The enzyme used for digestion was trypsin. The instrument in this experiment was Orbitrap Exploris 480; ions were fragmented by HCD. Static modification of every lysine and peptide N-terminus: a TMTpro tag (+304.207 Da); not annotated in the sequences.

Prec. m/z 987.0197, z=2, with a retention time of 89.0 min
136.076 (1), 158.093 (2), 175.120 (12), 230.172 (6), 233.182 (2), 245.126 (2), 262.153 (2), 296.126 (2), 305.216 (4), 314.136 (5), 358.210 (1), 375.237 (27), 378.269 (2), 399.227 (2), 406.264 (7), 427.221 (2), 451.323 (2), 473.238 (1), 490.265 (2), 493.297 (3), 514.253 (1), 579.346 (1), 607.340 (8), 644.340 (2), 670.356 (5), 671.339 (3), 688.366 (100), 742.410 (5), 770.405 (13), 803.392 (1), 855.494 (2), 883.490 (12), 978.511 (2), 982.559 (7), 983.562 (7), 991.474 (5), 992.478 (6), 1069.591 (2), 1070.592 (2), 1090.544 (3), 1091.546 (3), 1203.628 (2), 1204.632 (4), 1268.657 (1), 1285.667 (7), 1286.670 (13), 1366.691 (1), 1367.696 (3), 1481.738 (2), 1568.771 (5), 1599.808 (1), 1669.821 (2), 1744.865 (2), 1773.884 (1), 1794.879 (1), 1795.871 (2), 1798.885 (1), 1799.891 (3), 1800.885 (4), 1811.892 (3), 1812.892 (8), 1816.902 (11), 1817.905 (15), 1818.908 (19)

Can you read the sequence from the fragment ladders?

The neutral mass of the precursor (m/z 987.0197, 2+) is 1972.025 Da.

y series | from C-terminus | start H2O + H+ (19.018):
y1 175.120: +156.102 = R
y2 262.153: +87.033 = S
y3 375.237: +113.084 = L/I
y4 490.265: +115.028 = D
y6 688.366: +198.101 = a gap that fits P + T (order open)
y7 803.392: +115.026 = D
y9 991.474: +188.082 = a gap that fits S + T (order open)
y10 1090.544: +99.070 = V
y11 1203.628: +113.084 = L/I
y12 1366.691: +163.063 = Y
Difference between MH+ and the last y ion: 606.34 = an unassigned stretch

b ladder from the N-terminus, baseline proton = 1.007:
b1 406.264: +405.257 = T with the terminal +304.21
b2 493.297: +87.033 = S
b3 607.340: +114.043 = N
b4 770.405: +163.065 = Y
b5 883.490: +113.085 = L/I
b6 982.559: +99.069 = V
b7 1069.591: +87.032 = S
b9 1285.667: +216.076 = a gap that fits C + L/I, or D + T, or E + S (order open)

Across the two ladders, b 1069.591 to the complement of y 803.392: 101.06 = T

What the steps support is TSNYLVSTD(198.101 Da)DLSR; they leave the rest open. Each L may be isoleucine.

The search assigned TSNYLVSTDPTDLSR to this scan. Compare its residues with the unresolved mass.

198.101 = PT (calculated 198.100)
Peptide mass: 1972.007 Da (calculated).

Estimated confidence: near certain, 99%
Peak annotations: 175.120: y1; 262.153: y2; 375.237: y3; 490.265: y4; 688.366: y6; 803.392: y7; 991.474: y9; 1090.544: y10; 1203.628: y11; 1366.691: y12; 406.264: b1; 493.297: b2; 607.340: b3; 770.405: b4; 883.490: b5; 982.559: b6; 1069.591: b7; 1285.667: b9; 158.093: y1-NH3; 245.126: y2-NH3; 358.210: y3-NH3; 473.238: y4-NH3; 670.356: y6-H2O; 671.339: y6-NH3; 378.269: a1; 579.346: a3; 742.410: a4; 855.494: a5; 978.511: p-NH3 2+; 296.126: internal-TDP-H2O; 314.136: internal-TDP; 427.221: internal-PTDL; 514.253: internal-PTDLS; 136.076: immonium Y; 305.216: whole tag; 983.562: b6 isotope; 992.478: y9 isotope; 1091.546: y10 isotope